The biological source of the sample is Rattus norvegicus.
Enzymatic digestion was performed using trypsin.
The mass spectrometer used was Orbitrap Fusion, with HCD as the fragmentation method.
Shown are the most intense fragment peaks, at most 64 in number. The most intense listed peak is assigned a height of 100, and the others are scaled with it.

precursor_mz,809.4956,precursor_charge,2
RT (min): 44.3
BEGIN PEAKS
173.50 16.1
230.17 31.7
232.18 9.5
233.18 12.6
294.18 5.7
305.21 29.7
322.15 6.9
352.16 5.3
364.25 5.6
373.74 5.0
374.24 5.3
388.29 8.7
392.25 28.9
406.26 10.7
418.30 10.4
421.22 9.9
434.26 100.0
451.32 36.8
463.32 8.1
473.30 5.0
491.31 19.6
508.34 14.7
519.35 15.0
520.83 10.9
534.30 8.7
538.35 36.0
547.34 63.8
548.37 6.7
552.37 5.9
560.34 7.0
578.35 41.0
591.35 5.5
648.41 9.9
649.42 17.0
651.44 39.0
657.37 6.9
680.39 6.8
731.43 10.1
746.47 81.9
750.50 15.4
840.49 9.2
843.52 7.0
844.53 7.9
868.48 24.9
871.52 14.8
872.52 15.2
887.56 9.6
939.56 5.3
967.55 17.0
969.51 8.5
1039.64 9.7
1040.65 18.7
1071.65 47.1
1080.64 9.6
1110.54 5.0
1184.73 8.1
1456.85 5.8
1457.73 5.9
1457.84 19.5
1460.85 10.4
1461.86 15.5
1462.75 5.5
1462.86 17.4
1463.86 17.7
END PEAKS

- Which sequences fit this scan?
  [TMTpro]-EIPSHVLSK[TMTpro], probability 0.99

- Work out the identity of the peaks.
  b1 434.26 | b2 547.34 | y7 1071.65 | y3 651.44 | y1 451.32 | y2 538.35 | cleaved tag 305.21 | b5 868.48 | b6 967.55 | y4 750.50 | a2 519.35 | a1 406.26 | b4 731.43 | internal PSHV 421.22 | y5 887.56 | b7 1080.64 | a5 840.49 | internal PSHVL 534.30 | y8 1184.73 | internal PSH 322.15 | a6 939.56

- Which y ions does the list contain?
  y1, y2, y3, y4, y5, y7 and y8.

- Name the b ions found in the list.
  b1, b2, b4, b5, b6 and b7.

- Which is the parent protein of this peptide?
  Elongin-C (Eloc, P83941), residues 64 to 72 (not unique: other genes encoding it, 7).